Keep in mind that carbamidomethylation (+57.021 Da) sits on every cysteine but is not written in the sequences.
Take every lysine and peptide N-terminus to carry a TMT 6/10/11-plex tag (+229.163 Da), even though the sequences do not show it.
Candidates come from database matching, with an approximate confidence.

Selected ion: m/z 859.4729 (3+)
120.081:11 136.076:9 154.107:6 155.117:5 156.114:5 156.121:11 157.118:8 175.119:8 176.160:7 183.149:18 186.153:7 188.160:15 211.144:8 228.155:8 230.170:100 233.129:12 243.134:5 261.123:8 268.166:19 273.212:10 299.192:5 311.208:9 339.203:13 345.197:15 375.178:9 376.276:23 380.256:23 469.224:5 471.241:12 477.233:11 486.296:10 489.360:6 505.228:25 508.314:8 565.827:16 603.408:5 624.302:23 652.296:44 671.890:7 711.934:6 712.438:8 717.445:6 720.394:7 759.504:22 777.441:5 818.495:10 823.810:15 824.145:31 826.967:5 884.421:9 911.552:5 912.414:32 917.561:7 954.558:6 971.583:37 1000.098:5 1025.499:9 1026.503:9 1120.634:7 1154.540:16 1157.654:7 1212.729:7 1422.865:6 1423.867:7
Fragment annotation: 120.081 = imm. F; 136.076 = imm. Y; 175.119 = y1; 230.170 = intact tag; 268.166 = internal PLG; 339.203 = internal PLGA; 345.197 = b1; 380.256 = y4++; 477.233 = a2; 486.296 = y6++; 505.228 = b2; 624.302 = a3; 652.296 = b3; 711.934 = y11++; 712.438 = y11++ isotope; 759.504 = y4; 884.421 = a5; 912.414 = b5; 954.558 = y6-NH3; 971.583 = y6; 1025.499 = b6; 1026.503 = b6 isotope; 1154.540 = b7; 1212.729 = y9; 1422.865 = y11; 1423.867 = y11 isotope
Candidates: {"DCFPYLEPLGAIPDVQKR": 0.99}
Elemental formula: C112[13C]8H188N26[15N]2O32S | Monoisotopic mass: 2575.3874 Da | Precursor mass error: +3.7 ppm | Share of listed intensity explained: 58% | Bond coverage: 10 of 17 | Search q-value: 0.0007 | Source protein: Inactive phospholipase C-like protein 1 (Plcl1, Q3USB7) | Location: 950-967 | Taxon: Mus musculus | Neutral mass: 2575.397 Da | Order not fixed by the main ion series: P4-Y5, P8-L9, G10-I12, P13-D14, V15-K17

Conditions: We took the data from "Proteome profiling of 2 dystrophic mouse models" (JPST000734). Taxonomy: Mus musculus. Sample conditions: strain: C57BL/6 background; material: tibialis anterior muscle; health: mixed: healthy and Duchenne muscular dystrophy models; time: 80 weeks of age; multiplexed genotypes: wild type, mdx, mdx52 (3 mice each); fraction: IEF fraction 47. Enzymatic digestion was performed using trypsin. The measurements used Q Exactive as the mass spectrometer and HCD for fragmentation.